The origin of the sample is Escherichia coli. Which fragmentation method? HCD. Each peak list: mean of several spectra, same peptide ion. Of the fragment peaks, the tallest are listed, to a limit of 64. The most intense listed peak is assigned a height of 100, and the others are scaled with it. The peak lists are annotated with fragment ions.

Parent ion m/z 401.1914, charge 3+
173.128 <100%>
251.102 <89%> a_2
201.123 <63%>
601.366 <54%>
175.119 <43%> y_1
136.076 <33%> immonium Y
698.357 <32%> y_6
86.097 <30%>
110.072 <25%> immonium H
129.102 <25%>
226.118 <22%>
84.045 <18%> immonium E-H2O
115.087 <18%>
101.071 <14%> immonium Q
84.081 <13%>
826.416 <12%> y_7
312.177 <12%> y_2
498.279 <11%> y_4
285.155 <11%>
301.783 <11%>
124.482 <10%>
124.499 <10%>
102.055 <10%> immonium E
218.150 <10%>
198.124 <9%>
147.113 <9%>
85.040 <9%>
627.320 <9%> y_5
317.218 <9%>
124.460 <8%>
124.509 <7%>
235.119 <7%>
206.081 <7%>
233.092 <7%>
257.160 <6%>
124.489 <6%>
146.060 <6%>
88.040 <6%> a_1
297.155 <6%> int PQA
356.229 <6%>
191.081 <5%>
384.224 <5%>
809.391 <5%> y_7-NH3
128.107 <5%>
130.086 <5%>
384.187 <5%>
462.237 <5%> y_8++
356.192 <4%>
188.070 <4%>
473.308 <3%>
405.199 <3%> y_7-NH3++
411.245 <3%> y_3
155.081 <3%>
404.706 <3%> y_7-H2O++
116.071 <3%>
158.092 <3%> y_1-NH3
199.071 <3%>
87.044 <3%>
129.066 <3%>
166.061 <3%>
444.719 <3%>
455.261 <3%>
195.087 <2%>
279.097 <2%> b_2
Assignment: DYPQAESVHR
ID confidence: 99%
Other contenders: none found
Calculated mass: 1200.5523 Da | Matched intensity: 39% | Protein match: Dual-specificity RNA pseudouridine synthase RluA (rluA, P0AA37) | Taxon: Escherichia coli